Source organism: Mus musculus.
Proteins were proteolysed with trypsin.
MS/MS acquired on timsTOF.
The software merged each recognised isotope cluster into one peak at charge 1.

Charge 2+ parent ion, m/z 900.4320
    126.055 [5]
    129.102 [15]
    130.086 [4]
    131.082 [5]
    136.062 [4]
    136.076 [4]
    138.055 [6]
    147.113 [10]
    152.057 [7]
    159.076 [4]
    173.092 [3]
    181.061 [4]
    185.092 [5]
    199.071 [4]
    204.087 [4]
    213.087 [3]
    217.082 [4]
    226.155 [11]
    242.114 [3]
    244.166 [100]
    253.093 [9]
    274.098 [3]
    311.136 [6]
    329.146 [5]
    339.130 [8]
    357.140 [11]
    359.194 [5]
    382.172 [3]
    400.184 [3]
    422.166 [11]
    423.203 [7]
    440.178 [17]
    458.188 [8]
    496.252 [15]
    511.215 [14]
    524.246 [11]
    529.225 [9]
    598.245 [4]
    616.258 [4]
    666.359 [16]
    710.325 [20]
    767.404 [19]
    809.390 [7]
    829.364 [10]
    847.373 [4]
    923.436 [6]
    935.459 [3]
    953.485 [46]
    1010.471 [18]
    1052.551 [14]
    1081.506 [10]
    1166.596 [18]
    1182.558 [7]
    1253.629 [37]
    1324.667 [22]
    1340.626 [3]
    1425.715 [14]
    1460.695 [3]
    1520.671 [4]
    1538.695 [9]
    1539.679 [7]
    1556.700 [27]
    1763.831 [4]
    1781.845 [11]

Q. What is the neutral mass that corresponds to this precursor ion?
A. First m/z − 1.00728, then × 2: 1798.849 Da.

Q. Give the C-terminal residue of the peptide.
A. K (lysine).

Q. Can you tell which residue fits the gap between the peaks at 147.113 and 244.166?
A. They sit 97.053 apart, and that matches proline (P) (residue mass 97.053).

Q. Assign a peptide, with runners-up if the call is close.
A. ESGTTASNVWTGLHDPK (0.99)

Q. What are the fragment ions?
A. 129.102 y1-H2O, 130.086 y1-NH3, 131.082 internal GT-CO, 147.113 y1, 159.076 internal GT, 173.092 internal TA, 185.092 internal DP-CO, 199.071 b2-H2O, 213.087 internal DP, 217.082 b2, 226.155 y2-H2O, 244.166 y2, 253.093 internal HD, 357.140 b4-H2O, 359.194 y3, 423.203 internal GLHD, 458.188 b5-H2O, 496.252 y4, 529.225 b6-H2O, 616.258 b7-H2O, 666.359 y6, 767.404 y7, 829.364 b9-H2O, 847.373 b9, 953.485 y8, 1052.551 y9, 1166.596 y10, 1253.629 y11, 1324.667 y12, 1425.715 y13, 1538.695 b15-H2O, 1539.679 b15-NH3, 1556.700 b15

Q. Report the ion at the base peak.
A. m/z 244.166 is y2: the last 2 residues (PK), charge 1+.